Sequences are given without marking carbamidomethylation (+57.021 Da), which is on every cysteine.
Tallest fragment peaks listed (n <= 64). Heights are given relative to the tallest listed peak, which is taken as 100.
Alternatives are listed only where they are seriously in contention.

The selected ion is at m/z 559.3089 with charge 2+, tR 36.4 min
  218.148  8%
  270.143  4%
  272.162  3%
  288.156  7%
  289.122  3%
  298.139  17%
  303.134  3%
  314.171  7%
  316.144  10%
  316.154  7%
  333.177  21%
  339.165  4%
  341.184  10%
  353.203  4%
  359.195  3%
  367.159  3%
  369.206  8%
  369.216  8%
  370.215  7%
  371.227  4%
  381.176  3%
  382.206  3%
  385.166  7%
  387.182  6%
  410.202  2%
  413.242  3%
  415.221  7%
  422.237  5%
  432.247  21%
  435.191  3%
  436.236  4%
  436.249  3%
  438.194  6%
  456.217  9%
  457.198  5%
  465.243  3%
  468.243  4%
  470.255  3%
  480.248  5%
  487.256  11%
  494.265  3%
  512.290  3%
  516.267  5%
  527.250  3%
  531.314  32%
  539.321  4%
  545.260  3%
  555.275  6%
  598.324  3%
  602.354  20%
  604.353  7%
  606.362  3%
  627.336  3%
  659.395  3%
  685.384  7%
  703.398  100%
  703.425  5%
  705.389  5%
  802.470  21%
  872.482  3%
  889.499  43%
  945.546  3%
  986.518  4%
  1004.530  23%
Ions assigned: 218.148 [y2 +AK]; 333.177 [y3 +D]; 432.247 [y4 +V]; 531.314 [y5 +V]; 602.354 [y6 +A]; 703.398 [y7 +T]; 802.470 [y8 +V]; 889.499 [y9 +S]; 1004.530 [y10 +D]; 316.154 [b3 +LDS]; 415.221 [b4 +V]; 516.267 [b5 +T]; 685.384 [y7-H2O]; 872.482 [y9-NH3]; 436.249 [y9-H2O²⁺]; 986.518 [y10-H2O]; 298.139 [b3-H2O]; 288.156 [a3]; 272.162 [int. VTA]; 314.171 [int. VVD]; 359.195 [int. SVTA]; 371.227 [int. VTAV]
Top hit: LDSVTAVVDAK
Probability correct: 99%
Formula: C48H84N12O18; Error: +0.5 ppm; Cleavages seen: 9 of 10; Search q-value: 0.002; Order not fixed by the main ion series: A10-K11

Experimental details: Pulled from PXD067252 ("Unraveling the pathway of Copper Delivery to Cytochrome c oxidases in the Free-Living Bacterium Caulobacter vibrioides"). The sample derives from Caulobacter vibrioides NA1000. Experimental condition: strain: NA1000; material: whole cells. Protease for the digest: trypsin. The experiment used timsTOF Pro as its mass spectrometer.